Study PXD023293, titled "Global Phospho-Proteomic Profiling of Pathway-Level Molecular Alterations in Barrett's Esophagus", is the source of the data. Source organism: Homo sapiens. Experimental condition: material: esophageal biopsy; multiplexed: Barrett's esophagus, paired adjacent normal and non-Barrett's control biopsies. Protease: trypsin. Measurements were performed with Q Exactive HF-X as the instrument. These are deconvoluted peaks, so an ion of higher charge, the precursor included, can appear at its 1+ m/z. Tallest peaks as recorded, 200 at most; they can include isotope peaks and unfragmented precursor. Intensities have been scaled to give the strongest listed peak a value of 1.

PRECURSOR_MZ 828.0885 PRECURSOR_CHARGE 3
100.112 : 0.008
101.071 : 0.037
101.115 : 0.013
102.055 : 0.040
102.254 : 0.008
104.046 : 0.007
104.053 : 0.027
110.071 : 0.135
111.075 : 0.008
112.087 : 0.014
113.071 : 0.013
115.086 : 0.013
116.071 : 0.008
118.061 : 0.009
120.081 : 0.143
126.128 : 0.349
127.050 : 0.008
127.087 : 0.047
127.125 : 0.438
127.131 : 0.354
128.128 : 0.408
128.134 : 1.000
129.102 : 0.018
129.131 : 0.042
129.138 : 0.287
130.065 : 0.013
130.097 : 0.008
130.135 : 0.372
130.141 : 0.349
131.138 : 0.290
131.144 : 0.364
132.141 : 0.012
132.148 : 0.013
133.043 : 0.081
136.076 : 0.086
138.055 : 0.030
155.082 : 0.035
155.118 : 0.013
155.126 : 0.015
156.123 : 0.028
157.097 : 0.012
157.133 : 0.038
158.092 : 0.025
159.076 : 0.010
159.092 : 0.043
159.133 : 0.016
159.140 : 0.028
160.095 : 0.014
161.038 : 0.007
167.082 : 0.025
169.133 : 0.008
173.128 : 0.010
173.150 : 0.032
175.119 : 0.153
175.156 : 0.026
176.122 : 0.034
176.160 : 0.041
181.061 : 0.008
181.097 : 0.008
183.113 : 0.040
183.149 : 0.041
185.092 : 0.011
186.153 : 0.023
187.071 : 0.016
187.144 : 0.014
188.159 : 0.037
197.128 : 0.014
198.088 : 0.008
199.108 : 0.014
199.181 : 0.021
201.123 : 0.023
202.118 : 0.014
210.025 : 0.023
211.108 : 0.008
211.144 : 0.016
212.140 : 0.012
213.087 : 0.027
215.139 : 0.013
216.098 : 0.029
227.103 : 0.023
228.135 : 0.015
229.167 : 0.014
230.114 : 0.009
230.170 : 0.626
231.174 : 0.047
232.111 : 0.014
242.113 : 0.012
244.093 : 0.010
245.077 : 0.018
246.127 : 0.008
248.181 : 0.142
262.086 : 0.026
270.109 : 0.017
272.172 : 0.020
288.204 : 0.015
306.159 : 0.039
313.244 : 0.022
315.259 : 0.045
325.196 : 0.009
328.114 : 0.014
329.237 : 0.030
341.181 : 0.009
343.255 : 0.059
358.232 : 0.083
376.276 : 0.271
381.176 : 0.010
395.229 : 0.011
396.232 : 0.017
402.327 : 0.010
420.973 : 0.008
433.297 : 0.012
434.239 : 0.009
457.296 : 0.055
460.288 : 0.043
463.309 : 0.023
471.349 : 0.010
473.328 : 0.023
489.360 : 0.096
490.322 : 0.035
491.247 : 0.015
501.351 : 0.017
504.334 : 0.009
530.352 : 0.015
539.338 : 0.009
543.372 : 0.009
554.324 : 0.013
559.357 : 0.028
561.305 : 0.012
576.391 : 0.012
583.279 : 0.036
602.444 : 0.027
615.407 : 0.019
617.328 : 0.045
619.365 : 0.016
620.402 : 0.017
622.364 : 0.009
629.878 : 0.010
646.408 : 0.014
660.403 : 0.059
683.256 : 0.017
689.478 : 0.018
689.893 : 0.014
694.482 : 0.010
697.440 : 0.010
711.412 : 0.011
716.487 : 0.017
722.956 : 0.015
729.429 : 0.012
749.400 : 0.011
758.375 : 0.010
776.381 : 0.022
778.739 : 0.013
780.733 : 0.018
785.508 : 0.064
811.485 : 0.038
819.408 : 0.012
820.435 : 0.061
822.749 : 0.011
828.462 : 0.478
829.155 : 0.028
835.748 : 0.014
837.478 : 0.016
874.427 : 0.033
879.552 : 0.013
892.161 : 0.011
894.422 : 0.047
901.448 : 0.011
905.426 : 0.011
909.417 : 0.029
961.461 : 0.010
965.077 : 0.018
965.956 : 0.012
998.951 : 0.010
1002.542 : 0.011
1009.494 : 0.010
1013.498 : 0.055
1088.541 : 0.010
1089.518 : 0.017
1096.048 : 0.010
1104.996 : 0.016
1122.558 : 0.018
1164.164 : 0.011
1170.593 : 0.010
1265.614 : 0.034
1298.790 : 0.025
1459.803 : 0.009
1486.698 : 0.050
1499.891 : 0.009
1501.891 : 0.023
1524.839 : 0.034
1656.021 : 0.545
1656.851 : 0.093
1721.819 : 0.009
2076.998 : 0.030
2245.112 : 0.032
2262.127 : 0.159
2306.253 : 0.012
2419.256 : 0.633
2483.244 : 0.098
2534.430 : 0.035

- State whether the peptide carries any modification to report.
  Yes, it bears a TMT 6/10/11-plex tag on the N-terminus, carbamidomethylation on C4, oxidation on M9 and a TMT 6/10/11-plex tag on K15.

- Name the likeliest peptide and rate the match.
  [TMT6plex]-LFEC[Carbamidomethyl]DRDQM[Oxidation]YYNLLK[TMT6plex]
P(correct): 99%

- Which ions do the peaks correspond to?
  - 101.07: immonium Q
- 102.06: immonium E
- 104.05: immonium M
- 112.09: immonium R-17
- 120.08: immonium F
- 126.13: reporter ion
- 127.13: reporter ion
- 127.13: reporter ion
- 128.13: reporter ion
- 128.13: reporter ion
- 129.13: reporter ion
- 129.14: reporter ion
- 130.14: reporter ion
- 130.14: reporter ion
- 131.14: reporter ion
- 131.14: reporter ion
- 132.14: reporter ion+i
- 132.15: reporter ion+i
- 133.04: immonium C(cam)
- 136.08: immonium Y
- 230.17: intact tag
- 231.17: intact tag+i
- 315.26: a1
- 343.26: b1
- 376.28: y1
- 471.35: y2-18
- 489.36: y2
- 490.32: b2
- 583.28: b7^2
- 602.44: y3
- 619.37: b3
- 716.49: y4
- 879.55: y5
- 894.42: b5
- 1524.84: y10-64